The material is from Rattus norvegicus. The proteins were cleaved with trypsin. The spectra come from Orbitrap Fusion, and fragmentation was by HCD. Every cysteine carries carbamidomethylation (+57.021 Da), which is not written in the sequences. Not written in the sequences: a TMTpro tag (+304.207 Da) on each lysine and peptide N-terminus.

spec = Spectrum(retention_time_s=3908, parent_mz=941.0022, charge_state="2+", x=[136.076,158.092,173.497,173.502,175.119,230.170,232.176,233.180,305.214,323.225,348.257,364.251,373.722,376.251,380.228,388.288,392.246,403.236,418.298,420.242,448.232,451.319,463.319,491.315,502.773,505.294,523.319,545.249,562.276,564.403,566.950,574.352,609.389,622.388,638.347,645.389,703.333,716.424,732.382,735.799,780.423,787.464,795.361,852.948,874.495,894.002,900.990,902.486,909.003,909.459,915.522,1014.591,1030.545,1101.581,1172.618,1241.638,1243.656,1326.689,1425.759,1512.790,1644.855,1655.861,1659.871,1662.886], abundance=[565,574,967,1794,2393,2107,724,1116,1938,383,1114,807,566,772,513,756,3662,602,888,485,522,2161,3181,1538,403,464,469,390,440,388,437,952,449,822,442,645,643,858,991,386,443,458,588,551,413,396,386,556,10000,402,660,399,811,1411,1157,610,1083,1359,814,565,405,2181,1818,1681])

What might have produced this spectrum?
SVM[+15.9949]AAAQVAGLNCLR - very strong, 99%

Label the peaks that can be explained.
909.003 = precursor-CH4SO²⁺ | 392.246 = b1 | 463.319 = a2 | 175.119 = y1 | 305.214 = tag ion | 491.315 = b2 | 1101.581 = y10 | 1326.689 = y13-CH4SO | 1172.618 = y11 | 1243.656 = y12 | 732.382 = y6 | 574.352 = b3-CH4SO | 716.424 = b5-CH4SO | 1425.759 = y14-CH4SO | 1030.545 = y9 | 364.251 = a1 | 915.522 = b7-CH4SO | 645.389 = b4-CH4SO | 158.092 = y1-NH3 | 902.486 = y8 | 448.232 = y3 | 787.464 = b6-CH4SO | 780.423 = b5 | 638.347 = b3 | 562.276 = y4 | 1014.591 = b8-CH4SO | 545.249 = y4-NH3

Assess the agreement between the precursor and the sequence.
The calculated m/z is 941.0039, so the error is -1.8 ppm.

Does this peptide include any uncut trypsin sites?
No, none.